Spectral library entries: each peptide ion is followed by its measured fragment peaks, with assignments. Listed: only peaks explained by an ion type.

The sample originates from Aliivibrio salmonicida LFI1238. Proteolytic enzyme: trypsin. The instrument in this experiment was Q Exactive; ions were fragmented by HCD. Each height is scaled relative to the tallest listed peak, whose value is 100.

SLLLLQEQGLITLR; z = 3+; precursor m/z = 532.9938
143.12	7	internal GL-CO
158.09	5	y1-NH3
171.11	3	internal GL
173.13	100	a2
175.12	32	y1
186.12	15	y3-H2O²⁺
187.14	7	internal IT-CO
197.13	3	internal IT-H2O
199.18	33	internal LL-CO
201.12	64	b2
215.14	9	internal IT
227.18	30	internal LL
230.11	3	internal QE-CO
242.15	17	internal LQ
258.11	12	internal QE
271.18	8	y2-NH3
288.20	14	y2
296.20	8	b3-H2O
314.21	45	b3
340.26	4	internal LLL
355.23	4	internal LLQ
371.19	9	internal LQE
372.22	5	y3-NH3
385.24	3	internal GLIT
389.25	50	y3
391.75	6	y7-H2O²⁺
399.30	4	a4
409.28	7	b4-H2O
427.29	18	b4
484.28	6	internal LLQE
502.33	66	y4
520.30	9	y9-H2O²⁺
522.36	3	b5-H2O
540.38	5	b5
615.42	12	y5
672.44	62	y6
783.47	8	y7-NH3
800.50	21	y7
911.53	3	y8-H2O
912.52	4	y8-NH3
929.54	22	y8
1040.57	6	y9-NH3
1057.60	10	y9
1170.68	4	y10
Confidence in the match: 99%

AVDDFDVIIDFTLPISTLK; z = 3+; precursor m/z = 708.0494
147.11	10	y1
171.11	22	b2
260.20	6	y2
280.17	6	internal PIS-H2O
286.14	14	b3
298.18	7	internal PIS
328.19	5	internal DVI
329.71	12	y6²⁺
330.13	5	internal VDD
342.20	12	internal IID
346.14	15	internal DFT-H2O
361.24	7	y3
364.15	9	internal DFT
378.13	19	internal DDF
399.22	13	internal PIST
401.17	8	b4
448.28	21	y4
477.20	9	internal VDDF
477.24	5	internal IDFT
493.16	20	internal DDFD
512.31	7	internal PISTL
520.24	2	a5
548.24	6	b5
561.36	5	y5
645.25	6	b6-H2O
658.41	100	y6
663.26	21	b6
762.33	14	b7
771.50	16	y7
872.55	21	y8
875.42	7	b8
988.50	5	b9
1019.61	10	y9
1134.64	17	y10
1247.73	9	y11
Confidence in the match: 99%